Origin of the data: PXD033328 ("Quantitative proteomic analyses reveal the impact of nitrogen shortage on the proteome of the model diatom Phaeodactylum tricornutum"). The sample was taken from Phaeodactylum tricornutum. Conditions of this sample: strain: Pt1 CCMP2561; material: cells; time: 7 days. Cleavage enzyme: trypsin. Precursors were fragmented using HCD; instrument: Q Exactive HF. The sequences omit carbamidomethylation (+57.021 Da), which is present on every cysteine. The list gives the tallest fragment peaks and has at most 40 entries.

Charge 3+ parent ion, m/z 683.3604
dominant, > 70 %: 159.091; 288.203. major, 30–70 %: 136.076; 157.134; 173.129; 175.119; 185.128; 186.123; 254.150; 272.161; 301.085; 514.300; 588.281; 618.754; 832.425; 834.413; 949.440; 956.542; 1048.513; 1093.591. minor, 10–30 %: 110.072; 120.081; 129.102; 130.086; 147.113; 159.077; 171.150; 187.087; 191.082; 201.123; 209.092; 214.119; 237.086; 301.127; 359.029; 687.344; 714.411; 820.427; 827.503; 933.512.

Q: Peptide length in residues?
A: The peptide is 19 residues long.

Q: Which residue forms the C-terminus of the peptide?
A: R (arginine).

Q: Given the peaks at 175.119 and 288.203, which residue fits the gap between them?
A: Peak-to-peak difference 113.084; matches leucine or isoleucine (L/I), residue mass 113.084.

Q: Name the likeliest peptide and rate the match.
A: LASLPSDEAAHELTVPELR - firm, 99%

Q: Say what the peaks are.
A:
175.119 → y1
288.203 → y2
514.300 → y4
714.411 → y6
827.503 → y7
956.542 → y8
1093.591 → y9
832.425 → y15^2
185.128 → b2
272.161 → b3
254.150 → b3-18
157.134 → a2
159.077 → internal AS
173.129 → internal SL-28
201.123 → internal SL
110.072 → imm. H

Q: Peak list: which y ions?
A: y1, y2, y4, y6, y7, y8, y9 and y15.